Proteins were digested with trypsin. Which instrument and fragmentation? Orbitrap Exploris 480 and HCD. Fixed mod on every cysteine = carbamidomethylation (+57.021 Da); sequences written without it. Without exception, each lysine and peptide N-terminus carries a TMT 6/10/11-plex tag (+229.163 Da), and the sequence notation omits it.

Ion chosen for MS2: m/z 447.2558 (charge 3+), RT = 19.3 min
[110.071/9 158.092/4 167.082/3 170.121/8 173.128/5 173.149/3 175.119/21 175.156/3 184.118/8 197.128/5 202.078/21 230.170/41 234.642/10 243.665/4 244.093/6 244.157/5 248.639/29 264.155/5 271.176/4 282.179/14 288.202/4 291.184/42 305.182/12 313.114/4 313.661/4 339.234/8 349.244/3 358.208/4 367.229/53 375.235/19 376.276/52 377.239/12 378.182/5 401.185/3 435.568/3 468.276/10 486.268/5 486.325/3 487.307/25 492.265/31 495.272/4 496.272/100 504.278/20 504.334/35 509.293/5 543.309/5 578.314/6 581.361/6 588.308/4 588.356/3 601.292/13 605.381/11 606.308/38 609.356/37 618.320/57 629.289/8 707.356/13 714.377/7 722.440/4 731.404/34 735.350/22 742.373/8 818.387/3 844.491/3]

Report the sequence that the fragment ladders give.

Precursor at m/z 447.2558 and 3+, hence neutral mass 1338.746 Da.

y ions: C-terminus first, starting mass water plus a proton (19.018):
y1 175.119: +156.101 = R
y2 288.202: +113.083 = L/I
y3 375.235: +87.033 = S
y4 504.278: +129.043 = E
y5 618.320: +114.042 = N
y6 731.404: +113.084 = L/I
y7 844.491: +113.087 = L/I
What remains between the final y ion and the whole peptide (MH+)? 495.26 = tentatively E + H, after taking off the terminal +229.16, order unknown

b series, read from the N-terminus, starting from a proton (1.007):
b1 367.229: +366.222 = H with the terminal +229.16
b2 496.272: +129.043 = E
b3 609.356: +113.084 = L/I
b4 722.440: +113.084 = L/I

HEILNESIR matches; calculated mass 1338.746 Da. The steps do not tell L from I, so the letters chosen there are not shown by the ladders.

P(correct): 99%
Peak annotations: 110.071 is immonium H | 158.092 is y1-NH3 | 175.119 is y1 | 184.118 is b1++ | 230.170 is tag ion | 244.093 is int(NE) | 248.639 is b2++ | 271.176 is y2-NH3 | 288.202 is y2 | 305.182 is b3++ | 339.234 is a1 | 358.208 is y3-NH3 | 367.229 is b1 | 375.235 is y3 | 468.276 is a2 | 486.268 is y4-H2O | 496.272 is b2 | 504.278 is y4 | 581.361 is a3 | 601.292 is y5-NH3 | 609.356 is b3 | 618.320 is y5 | 714.377 is y6-NH3 | 722.440 is b4 | 731.404 is y6 | 844.491 is y7